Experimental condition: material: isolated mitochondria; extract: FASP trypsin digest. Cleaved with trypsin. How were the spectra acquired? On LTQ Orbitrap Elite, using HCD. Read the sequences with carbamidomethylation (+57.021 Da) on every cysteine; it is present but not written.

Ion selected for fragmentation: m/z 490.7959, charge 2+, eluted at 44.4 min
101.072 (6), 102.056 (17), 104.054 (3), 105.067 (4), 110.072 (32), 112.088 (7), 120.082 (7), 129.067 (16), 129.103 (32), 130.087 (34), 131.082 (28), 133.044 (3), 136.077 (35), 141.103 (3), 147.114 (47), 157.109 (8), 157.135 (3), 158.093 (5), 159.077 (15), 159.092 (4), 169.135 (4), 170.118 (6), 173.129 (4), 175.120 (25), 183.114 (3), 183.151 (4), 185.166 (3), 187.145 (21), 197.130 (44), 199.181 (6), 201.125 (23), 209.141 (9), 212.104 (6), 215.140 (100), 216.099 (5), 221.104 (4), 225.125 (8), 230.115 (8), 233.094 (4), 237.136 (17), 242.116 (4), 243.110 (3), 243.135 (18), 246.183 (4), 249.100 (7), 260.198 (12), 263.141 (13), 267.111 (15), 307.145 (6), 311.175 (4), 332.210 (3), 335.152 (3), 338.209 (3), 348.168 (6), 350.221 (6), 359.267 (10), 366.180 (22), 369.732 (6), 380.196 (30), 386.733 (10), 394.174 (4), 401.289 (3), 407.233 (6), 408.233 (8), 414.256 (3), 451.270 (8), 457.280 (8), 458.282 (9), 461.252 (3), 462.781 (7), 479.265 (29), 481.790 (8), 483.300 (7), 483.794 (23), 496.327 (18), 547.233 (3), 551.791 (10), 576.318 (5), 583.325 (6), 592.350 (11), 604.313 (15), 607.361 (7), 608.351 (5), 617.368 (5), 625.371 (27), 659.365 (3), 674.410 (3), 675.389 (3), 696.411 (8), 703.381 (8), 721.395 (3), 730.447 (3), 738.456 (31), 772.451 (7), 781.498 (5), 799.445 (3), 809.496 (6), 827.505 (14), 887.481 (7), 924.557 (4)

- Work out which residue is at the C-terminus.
  K = lysine.

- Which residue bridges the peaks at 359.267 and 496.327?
  The observed gap, 137.060, agrees with the residue mass of histidine (H), 137.059.

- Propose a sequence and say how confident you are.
  1) EIIEHVIK [0.99]

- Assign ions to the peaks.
  * 147.114 = y1
* 260.198 = y2
* 359.267 = y3
* 496.327 = y4
* 625.371 = y5
* 738.456 = y6
* 369.732 = y6++
* 243.135 = b2
* 721.395 = b6
* 129.103 = y1-H2O
* 130.087 = y1-NH3
* 607.361 = y5-H2O
* 225.125 = b2-H2O
* 338.209 = b3-H2O
* 604.313 = b5-H2O
* 703.381 = b6-H2O
* 102.056 = a1
* 215.140 = a2
* 481.790 = parent-H2O++
* 348.168 = internal EHV-H2O
* 350.221 = internal HVI
* 366.180 = internal EHV
* 380.196 = internal IEH
* 479.265 = internal IEHV
* 110.072 = immonium H

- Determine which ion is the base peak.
  m/z 215.140, ion a2, the first 2 residues (EI), charge 1+, minus CO.